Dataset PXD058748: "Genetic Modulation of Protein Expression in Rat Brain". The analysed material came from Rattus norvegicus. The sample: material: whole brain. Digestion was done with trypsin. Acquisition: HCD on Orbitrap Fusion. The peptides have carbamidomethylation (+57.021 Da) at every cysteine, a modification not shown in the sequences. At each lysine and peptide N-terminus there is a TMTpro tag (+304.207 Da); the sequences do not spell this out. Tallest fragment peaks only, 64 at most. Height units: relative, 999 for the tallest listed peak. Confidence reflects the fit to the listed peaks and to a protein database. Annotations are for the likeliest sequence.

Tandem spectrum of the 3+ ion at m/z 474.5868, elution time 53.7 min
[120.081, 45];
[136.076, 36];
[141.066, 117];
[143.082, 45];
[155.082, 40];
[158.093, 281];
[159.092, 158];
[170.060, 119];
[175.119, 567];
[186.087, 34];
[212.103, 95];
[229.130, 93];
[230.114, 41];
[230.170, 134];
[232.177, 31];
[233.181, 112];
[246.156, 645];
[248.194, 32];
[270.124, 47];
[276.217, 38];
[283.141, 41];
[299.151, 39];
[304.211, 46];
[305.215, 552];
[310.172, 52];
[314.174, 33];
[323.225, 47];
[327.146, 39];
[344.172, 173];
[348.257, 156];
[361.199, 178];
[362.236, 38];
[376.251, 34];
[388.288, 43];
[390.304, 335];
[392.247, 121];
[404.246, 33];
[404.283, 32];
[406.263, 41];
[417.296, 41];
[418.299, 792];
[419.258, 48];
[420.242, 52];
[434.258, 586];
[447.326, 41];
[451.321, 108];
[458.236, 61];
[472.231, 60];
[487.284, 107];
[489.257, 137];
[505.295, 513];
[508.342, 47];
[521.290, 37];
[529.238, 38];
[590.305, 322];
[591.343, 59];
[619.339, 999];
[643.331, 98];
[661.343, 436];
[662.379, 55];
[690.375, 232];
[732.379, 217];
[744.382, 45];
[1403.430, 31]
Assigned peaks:
175.119  y1 +R
361.199  y2 +W
489.257  y3 +Q
590.305  y4 +T
661.343  y5 +A
732.379  y6 +A
434.258  b1 +E
505.295  b2 +A
619.339  b3 +N
690.375  b4 +A
158.093  y1-17
344.172  y2-17
472.231  y3-17
643.331  y5-18
487.284  b2-18
744.382  b5-17
406.263  a1
591.343  a3
662.379  a4
143.082  int AA
186.087  int AN
212.103  int TQ-18
230.114  int TQ
159.092  imm. W
305.215  intact tag
Peptide call: EANAAATQWR (99%)
Molecular formula: C55[13C]7H97N17[15N]2O19; Calculated mass: 1420.7384 Da; Precursor error: +0.1 ppm; Explained intensity: 61%; Bonds covered: 9 of 9; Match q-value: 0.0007; Precursor neutral mass: 1420.739 Da